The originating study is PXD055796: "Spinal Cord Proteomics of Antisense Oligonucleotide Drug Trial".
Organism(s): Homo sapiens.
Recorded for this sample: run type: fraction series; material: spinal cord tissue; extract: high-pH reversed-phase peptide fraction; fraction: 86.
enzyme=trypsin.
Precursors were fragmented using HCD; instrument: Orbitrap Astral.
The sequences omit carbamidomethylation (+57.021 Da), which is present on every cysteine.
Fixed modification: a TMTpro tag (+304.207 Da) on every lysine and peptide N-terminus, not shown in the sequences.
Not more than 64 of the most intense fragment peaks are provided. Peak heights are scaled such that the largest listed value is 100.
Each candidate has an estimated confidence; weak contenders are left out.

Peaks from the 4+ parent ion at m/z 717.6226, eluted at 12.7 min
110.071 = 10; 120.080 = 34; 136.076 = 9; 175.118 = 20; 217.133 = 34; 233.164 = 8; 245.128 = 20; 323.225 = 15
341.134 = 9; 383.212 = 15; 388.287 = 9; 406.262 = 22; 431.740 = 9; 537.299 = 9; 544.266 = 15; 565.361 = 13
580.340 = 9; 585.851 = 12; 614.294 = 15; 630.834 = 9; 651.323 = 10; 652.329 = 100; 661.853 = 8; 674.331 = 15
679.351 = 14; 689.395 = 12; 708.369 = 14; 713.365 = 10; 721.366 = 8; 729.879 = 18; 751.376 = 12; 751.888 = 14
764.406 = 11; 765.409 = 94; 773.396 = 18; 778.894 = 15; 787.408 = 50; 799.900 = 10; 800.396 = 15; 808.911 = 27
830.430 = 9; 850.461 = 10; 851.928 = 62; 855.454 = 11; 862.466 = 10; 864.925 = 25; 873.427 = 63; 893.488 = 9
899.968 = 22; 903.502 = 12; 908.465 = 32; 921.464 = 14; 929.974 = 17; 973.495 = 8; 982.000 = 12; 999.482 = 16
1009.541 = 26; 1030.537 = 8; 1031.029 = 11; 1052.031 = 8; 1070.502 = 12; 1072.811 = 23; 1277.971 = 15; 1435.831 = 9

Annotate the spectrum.
120.080  immonium F
175.118  y1
217.133  int PF-CO
245.128  int PF
406.262  b1
537.299  b2
544.266  y9(2+)
614.294  y10-NH3(2+)
652.329  b3
674.331  y5
679.351  y11(2+)
713.365  precursor-NH3(4+)
721.366  y12-NH3(2+)
729.879  y12(2+)
764.406  b18(3+)
765.409  b4
773.396  y13(2+)
799.900  y14-H2O(2+)
800.396  y14-NH3(2+)
808.911  y14(2+)
830.430  y6
862.466  b5
864.925  y15-NH3(2+)
873.427  y15(2+)
921.464  y16-NH3(2+)
929.974  y16(2+)
999.482  y8-NH3
1009.541  b6
1052.031  y18(2+)
1070.502  y9-NH3

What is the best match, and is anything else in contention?
TMDLPFLEASTLR[Deamidated]AGERPELCR 85%; else anything else 15%